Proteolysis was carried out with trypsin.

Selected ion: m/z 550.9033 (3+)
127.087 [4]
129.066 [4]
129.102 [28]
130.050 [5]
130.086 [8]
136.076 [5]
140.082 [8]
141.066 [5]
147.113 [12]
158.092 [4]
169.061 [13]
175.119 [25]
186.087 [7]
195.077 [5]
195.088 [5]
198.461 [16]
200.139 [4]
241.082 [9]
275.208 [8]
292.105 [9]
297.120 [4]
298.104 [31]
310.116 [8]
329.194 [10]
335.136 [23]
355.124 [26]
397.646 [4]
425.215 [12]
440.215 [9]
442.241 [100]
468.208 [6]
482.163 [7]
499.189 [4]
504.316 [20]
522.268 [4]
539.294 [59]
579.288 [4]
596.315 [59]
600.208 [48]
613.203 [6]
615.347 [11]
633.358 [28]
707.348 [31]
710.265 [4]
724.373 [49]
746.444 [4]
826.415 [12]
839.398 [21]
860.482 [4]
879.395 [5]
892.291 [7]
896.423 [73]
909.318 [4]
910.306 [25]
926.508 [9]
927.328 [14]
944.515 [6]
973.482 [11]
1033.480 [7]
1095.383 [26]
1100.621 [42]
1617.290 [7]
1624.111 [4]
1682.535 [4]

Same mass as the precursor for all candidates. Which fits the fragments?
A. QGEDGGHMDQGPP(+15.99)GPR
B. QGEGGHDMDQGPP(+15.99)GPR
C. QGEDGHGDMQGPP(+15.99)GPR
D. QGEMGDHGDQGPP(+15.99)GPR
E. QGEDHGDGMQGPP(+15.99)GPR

QGEMGDHGDQGPP(+15.99)GPR, option D.

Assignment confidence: high, 90%
Ions assigned: {"a2": 158.09, "b2-NH3": 169.06, "y1": 175.12, "b2": 186.09, "internal-HG": 195.09, "b3-H2O": 297.12, "b3-NH3": 298.10, "internal-GDH": 310.12, "y3": 329.19, "b8-H2O^2+": 397.65, "y4-NH3": 425.22, "y4": 442.24, "y5-NH3": 522.27, "y5": 539.29, "y6-NH3": 579.29, "y6": 596.32, "b6-H2O": 600.21, "y7-NH3": 707.35, "y7": 724.37, "y8": 839.40, "y9-NH3": 879.40, "y9": 896.42, "b9-H2O": 909.32, "b9-NH3": 910.31, "b9": 927.33, "y10": 1033.48, "b11-NH3": 1095.38}